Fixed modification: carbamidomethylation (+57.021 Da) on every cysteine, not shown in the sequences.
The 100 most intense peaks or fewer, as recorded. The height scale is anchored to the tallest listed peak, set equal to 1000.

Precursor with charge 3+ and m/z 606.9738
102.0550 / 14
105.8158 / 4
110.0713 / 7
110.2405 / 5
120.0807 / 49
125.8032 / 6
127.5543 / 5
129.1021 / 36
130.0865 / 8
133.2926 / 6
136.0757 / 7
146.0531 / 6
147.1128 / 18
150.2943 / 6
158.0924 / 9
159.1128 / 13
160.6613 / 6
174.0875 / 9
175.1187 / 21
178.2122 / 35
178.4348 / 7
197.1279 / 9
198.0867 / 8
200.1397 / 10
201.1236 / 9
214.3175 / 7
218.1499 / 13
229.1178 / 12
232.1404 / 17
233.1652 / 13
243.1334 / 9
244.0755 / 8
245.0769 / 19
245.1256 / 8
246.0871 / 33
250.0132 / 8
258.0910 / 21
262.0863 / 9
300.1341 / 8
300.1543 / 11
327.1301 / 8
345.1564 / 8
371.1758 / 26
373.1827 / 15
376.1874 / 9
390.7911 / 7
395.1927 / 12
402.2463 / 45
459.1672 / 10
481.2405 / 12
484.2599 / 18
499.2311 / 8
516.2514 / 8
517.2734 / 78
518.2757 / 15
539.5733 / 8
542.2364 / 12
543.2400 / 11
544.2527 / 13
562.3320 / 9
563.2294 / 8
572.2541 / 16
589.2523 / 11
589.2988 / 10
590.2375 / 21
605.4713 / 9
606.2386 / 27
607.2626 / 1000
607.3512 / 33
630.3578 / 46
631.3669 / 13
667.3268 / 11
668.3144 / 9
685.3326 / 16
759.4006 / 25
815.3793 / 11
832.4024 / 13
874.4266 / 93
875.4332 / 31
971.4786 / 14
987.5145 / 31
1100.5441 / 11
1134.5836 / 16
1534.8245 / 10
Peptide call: NSPCIIFIDELDAVGR
ID confidence: 0.99
Mods: only the fixed ones | Calculated monoisotopic mass: 1817.8982 Da | Precursor error: +0.8 ppm | Share of listed intensity explained: 32% | Backbone bonds with an ion: 11 of 15 | Measured neutral mass: 1817.900 Da
Fragment matches:
175.1187 y1
232.1404 y2
402.2463 y4
517.2734 y5
630.3578 y6
759.4006 y7
874.4266 y8
987.5145 y9
1134.5836 y10
459.1672 b4
572.2541 b5
685.3326 b6
832.4024 b7
158.0924 y1-NH3
667.3268 b6-H2O
668.3144 b6-NH3
815.3793 b7-NH3
174.0875 a2
544.2527 a5
201.1236 int. ID-CO
229.1178 int. ID
243.1334 int. EL
245.0769 int. DE
258.0910 int. PC
300.1543 int. LDA
371.1758 int. PCI
376.1874 int. FID
484.2599 int. PCII
102.0550 E immonium
120.0807 F immonium
518.2757 y5+i
631.3669 y6+i
875.4332 y8+i

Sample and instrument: Sample organism: Borreliella burgdorferi. Conditions of this sample: run type: fraction series; strain: B31-5A4; extract: total proteome, high pH reversed-phase fractionation; fraction: fraction 1.